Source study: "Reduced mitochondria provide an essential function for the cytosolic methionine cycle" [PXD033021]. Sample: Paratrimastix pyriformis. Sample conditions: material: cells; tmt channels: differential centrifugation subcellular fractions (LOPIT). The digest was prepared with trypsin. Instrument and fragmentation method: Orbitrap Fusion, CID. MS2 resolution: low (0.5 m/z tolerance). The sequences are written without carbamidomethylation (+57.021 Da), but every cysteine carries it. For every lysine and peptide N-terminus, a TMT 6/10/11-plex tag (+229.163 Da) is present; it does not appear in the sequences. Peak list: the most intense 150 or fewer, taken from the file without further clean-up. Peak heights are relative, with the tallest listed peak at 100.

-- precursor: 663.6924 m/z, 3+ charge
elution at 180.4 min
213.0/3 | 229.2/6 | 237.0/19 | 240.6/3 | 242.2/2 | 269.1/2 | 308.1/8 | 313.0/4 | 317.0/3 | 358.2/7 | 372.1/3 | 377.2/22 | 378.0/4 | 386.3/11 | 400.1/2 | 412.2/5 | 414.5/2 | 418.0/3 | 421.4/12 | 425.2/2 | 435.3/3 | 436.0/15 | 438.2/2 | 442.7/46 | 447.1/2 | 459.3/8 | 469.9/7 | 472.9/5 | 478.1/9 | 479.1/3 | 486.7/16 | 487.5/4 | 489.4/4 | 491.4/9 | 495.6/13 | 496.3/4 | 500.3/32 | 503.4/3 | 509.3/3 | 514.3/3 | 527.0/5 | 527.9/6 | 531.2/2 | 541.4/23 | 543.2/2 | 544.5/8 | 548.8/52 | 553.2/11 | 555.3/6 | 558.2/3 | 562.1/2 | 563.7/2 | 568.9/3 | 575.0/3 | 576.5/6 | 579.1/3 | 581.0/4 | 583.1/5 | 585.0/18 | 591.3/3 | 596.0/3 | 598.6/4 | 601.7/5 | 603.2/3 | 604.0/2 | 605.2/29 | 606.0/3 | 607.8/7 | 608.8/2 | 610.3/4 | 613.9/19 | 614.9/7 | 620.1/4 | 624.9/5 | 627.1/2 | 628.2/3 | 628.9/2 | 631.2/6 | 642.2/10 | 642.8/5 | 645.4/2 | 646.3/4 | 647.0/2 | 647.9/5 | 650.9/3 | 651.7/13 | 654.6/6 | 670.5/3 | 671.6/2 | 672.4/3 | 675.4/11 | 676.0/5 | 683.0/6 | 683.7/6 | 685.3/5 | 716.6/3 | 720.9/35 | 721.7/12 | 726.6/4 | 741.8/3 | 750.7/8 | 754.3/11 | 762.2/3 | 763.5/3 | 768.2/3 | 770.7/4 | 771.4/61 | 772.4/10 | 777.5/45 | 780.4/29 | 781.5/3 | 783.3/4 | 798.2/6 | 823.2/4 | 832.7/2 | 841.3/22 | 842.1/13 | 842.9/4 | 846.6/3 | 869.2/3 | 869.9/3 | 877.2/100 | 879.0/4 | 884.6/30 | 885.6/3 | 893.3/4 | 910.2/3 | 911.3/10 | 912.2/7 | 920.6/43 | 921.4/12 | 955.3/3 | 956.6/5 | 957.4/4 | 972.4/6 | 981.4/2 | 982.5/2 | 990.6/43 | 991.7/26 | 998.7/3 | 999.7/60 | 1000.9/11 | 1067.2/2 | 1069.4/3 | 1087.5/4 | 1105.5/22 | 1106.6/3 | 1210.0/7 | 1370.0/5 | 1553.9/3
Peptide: VIVTEIDPICALQASM
ID confidence: confident, 99%
Mods: only the fixed ones
Calculated mass: 1988.0525 Da
Error: +1.4 ppm
Residues whose order the peaks leave open: V1-V3, C10-A11
Fragment assignments: y2 (237.0), y3 (308.1), b5++ (386.3), y4 (436.0), b6++ or b2 (442.7), b7++ (500.3), b3 (541.4), b8++ (548.8), b9++ (605.2), b4 (642.2), b11++ (720.9), b5 (771.4), b5 isotope (772.4), b12++ (777.5), y7 (780.4), y7 isotope (781.5), b13++ (841.3), b14++ (877.2), b6 (884.6), b6 isotope (885.6), y8 (893.3), b15++ (920.6), y9 (990.6), y9 isotope (991.7), b7 (999.7), y10 (1105.5), y10 isotope (1106.6), b12 (1553.9)